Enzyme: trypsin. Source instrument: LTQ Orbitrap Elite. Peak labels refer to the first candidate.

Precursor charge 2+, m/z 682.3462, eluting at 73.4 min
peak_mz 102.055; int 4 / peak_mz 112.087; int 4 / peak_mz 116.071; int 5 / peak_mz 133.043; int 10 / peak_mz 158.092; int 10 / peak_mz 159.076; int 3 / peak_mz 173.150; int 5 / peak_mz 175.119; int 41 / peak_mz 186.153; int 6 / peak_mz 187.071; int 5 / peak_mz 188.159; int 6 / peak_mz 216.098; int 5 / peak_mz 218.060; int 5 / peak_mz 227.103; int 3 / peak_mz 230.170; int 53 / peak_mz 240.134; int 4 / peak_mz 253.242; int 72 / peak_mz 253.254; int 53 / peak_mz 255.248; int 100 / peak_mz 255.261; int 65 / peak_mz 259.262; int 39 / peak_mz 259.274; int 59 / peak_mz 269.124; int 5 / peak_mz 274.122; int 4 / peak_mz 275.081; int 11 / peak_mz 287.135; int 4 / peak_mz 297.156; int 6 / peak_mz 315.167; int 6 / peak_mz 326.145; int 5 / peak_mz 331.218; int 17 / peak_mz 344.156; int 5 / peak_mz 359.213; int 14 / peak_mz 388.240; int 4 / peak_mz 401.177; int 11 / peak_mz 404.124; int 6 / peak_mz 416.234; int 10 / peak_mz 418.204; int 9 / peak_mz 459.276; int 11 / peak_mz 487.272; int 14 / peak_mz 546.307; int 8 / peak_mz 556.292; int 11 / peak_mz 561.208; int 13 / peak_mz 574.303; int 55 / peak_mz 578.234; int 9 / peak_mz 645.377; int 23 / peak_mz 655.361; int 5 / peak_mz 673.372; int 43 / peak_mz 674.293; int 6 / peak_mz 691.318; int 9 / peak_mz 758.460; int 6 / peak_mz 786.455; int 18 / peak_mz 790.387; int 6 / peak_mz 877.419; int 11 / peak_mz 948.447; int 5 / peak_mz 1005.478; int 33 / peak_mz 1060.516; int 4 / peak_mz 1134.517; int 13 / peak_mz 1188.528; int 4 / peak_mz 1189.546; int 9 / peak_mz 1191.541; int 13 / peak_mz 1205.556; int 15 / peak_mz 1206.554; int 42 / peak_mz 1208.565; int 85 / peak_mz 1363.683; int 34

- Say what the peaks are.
  102.055 immonium E | 112.087 immonium R-NH3 | 133.043 immonium C(cam) | 158.092 y1-NH3 | 175.119 y1 | 216.098 internal-GAS | 230.170 tag ion | 275.081 internal-C[Carbamidomethyl]GG | 287.135 y2-NH3 | 315.167 internal-GASV | 331.218 a1 | 344.156 y3-NH3 | 359.213 b1 | 388.240 a2 | 401.177 y4-NH3 | 404.124 internal-C[Carbamidomethyl]GGE | 416.234 b2 | 418.204 y4 | 459.276 a3 | 487.272 b3 | 546.307 a4 | 556.292 b4-H2O | 561.208 y5-NH3 | 574.303 b4 | 578.234 y5 | 645.377 a5 | 655.361 b5-H2O | 673.372 b5 | 674.293 y6-NH3 | 691.318 y6 | 758.460 a6 | 786.455 b6 | 790.387 y7 | 877.419 y8 | 1005.478 y10 | 1363.683 prec

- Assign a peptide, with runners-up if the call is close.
  [TMT6plex]-EGASVLC[Carbamidomethyl]GGER - 0.99

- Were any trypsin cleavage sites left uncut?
  No site was missed.

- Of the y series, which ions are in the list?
  y1, y4, y5, y6, y7, y8 and y10.